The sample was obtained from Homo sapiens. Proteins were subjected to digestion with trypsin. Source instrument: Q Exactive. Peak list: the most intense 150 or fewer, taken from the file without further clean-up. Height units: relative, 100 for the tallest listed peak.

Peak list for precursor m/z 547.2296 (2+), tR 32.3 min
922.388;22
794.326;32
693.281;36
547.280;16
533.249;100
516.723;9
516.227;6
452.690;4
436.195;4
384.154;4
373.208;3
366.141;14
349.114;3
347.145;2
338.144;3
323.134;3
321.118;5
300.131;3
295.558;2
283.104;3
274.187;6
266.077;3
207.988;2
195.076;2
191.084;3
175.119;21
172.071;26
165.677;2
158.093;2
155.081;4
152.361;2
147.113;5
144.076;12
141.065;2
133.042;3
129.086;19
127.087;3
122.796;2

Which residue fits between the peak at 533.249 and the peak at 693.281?
Taking the difference yields 160.032, in agreement with cysteine (C) with carbamidomethylation, residue mass 160.031.

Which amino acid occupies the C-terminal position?
Arginine (R).

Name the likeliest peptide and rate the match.
NANTC(cam)PTC(cam)R
Confidence: very strong

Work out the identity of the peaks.
533.249 is y4, 693.281 is y5, 794.326 is y6, 175.119 is y1, 516.227 is y4-NH3, 436.195 is y3, 384.154 is b4-NH3, 133.042 is imm C(cam), 283.104 is b3-NH3, 300.131 is b3, 338.144 is y5-H2O²⁺, 347.145 is y5²⁺, 158.093 is a2

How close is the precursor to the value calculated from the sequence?
The calculated m/z is 547.2293, so the error is +0.5 ppm.

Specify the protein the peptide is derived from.
E3 ubiquitin-protein ligase RNF4 (RNF4, P78317), residues 169 to 177.